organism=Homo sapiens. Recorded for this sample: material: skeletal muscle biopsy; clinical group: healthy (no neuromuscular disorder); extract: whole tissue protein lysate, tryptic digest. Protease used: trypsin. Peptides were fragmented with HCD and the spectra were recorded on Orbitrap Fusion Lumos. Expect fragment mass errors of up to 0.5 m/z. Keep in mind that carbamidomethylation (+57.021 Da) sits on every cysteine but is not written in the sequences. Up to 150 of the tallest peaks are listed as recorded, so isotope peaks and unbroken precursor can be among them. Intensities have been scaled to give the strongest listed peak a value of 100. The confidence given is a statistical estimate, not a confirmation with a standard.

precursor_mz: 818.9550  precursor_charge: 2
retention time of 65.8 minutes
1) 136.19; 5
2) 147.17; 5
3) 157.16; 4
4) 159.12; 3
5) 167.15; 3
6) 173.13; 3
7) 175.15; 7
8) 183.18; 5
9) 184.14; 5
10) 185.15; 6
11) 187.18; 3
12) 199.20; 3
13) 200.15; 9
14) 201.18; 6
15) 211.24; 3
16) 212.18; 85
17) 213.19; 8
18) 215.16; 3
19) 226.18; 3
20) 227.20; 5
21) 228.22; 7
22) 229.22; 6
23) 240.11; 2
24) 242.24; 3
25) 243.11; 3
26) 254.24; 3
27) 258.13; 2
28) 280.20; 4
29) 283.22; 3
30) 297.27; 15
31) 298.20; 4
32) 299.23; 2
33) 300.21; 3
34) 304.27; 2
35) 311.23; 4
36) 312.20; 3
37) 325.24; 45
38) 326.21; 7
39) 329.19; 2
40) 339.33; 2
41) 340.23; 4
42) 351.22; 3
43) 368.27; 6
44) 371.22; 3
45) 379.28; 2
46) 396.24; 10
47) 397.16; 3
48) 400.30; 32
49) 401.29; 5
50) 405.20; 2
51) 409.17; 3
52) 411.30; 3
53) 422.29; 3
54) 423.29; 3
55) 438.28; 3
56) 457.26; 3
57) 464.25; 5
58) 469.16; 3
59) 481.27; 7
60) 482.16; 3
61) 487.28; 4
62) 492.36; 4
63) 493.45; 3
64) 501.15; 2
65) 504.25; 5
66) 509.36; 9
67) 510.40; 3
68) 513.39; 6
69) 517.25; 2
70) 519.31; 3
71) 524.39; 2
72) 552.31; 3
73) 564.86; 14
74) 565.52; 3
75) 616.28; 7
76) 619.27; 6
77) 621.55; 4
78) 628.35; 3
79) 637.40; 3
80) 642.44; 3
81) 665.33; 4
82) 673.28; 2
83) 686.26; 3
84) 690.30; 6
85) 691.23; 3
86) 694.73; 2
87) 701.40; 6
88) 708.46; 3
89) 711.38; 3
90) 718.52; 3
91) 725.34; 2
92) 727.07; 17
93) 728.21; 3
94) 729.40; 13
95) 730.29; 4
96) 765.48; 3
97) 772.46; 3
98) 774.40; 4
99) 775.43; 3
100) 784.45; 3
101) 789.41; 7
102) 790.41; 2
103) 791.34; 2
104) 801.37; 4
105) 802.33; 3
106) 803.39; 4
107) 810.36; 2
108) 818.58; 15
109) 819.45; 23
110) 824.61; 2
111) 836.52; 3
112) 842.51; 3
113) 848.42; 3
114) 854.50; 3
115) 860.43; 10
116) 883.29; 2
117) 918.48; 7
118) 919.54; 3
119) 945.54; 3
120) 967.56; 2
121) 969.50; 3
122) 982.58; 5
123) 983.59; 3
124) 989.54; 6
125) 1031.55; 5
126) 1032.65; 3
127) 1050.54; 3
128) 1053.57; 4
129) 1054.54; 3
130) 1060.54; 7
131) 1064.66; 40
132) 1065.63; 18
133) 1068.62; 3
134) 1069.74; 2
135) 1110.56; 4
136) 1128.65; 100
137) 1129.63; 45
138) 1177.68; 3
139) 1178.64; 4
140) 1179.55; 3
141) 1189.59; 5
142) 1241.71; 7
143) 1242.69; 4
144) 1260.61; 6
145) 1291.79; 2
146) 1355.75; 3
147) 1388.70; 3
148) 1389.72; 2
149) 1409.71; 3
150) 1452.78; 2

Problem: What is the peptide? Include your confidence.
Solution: LAPNIPLEM[+15.9949]ELPGVK, 99%

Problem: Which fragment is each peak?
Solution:
147.17  y1
400.30  y4
513.39  y5
642.44  y6
789.41  y7
918.48  y8
1031.55  y9
1128.65  y10
564.86  y10^2
1241.71  y11
1355.75  y12
1452.78  y13
727.07  y13^2
185.15  b2
396.24  b4
509.36  b5
848.42  b8
228.22  y2-H2O
772.46  y7-NH3
167.15  b2-H2O
379.28  b4-NH3
492.36  b5-NH3
157.16  a2
254.24  a3
368.27  a4
397.16  b4 M+1
401.29  y4 M+1
510.40  b5 M+1
790.41  y7 M+1
919.54  y8 M+1
1032.65  y9 M+1
1129.63  y10 M+1
1242.69  y11 M+1